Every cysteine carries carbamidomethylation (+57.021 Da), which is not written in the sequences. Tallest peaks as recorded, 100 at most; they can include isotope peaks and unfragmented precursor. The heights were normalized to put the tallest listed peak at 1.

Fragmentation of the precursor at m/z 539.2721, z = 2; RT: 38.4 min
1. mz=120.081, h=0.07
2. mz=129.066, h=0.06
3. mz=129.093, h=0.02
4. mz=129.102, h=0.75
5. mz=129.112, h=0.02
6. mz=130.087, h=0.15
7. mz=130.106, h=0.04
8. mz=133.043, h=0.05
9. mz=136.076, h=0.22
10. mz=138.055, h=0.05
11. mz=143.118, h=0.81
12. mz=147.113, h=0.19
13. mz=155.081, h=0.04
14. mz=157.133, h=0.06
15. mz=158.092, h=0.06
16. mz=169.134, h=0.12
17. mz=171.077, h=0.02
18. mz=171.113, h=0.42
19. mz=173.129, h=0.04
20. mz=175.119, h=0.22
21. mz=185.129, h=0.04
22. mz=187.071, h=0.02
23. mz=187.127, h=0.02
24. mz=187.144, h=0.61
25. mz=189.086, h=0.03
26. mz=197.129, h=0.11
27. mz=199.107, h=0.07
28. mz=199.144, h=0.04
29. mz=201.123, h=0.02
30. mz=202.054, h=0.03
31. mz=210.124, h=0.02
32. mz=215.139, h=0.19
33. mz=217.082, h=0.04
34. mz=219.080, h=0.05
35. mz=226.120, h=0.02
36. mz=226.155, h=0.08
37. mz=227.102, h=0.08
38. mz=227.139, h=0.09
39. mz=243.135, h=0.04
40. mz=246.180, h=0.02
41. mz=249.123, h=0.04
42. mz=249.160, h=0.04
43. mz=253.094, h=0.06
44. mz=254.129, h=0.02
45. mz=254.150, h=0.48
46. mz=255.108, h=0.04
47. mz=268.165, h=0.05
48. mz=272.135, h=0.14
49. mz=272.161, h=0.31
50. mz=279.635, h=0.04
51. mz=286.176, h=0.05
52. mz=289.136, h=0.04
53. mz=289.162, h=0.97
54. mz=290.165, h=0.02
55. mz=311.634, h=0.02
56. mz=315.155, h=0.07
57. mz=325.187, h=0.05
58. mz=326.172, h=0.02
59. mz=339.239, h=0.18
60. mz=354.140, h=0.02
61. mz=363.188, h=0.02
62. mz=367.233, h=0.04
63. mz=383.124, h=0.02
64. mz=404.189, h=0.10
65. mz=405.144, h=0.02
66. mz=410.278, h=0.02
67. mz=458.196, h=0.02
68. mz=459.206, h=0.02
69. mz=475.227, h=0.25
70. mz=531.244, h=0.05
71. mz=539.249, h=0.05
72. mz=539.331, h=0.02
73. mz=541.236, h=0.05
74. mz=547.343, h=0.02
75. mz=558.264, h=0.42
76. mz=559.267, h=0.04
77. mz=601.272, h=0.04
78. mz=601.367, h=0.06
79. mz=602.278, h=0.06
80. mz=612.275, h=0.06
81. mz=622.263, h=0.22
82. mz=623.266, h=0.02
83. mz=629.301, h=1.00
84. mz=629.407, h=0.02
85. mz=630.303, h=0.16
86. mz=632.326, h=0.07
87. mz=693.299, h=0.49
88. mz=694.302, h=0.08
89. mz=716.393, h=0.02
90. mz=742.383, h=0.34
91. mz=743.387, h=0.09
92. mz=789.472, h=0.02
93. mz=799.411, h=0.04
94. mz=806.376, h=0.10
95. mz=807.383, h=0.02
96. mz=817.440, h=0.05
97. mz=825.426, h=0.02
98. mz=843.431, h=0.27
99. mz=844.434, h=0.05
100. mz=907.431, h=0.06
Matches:
* GLTLAM(ox)ADNR	secure, 99%
Calculated mass: 1076.5284 Da
Error: +1.1 ppm
Matched intensity: 60%
Bond coverage: 8 of 9
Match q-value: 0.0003
Source protein: Elongation factor G (TDE_0947, Q73P52)
Protein's organism: Treponema denticola
Order not shown by the fragments: G1-L2
Peak labels: 175.119 = y1, 289.162 = y2, 404.189 = y3, 475.227 = y4, 622.263 = y5, 311.634 = y5²⁺, 693.299 = y6, 806.376 = y7, 907.431 = y8, 171.113 = b2, 272.161 = b3, 158.092 = y1-NH3, 272.135 = y2-NH3, 458.196 = y4-NH3, 558.264 = y5-CH4SO, 279.635 = y5-CH4SO²⁺, 629.301 = y6-CH4SO, 742.383 = y7-CH4SO, 843.431 = y8-CH4SO, 254.150 = b3-H2O, 367.233 = b4-H2O, 143.118 = a2, 268.165 = int(TLA-H2O), 286.176 = int(TLA), 405.144 = int(AM(ox)AD), 129.112 = R immonium, 290.165 = y2 13C, 559.267 = y5-CH4SO 13C, 623.266 = y5 13C, 630.303 = y6-CH4SO 13C, 694.302 = y6 13C, 743.387 = y7-CH4SO 13C, 807.383 = y7 13C, 844.434 = y8-CH4SO 13C

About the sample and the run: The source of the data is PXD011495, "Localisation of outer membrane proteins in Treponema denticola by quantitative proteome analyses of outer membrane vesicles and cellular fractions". Source organism: Treponema denticola ATCC 35405. Sample conditions: strain: ATCC 35405. Cleaved with trypsin. Instrument: Q Exactive; fragmentation: HCD.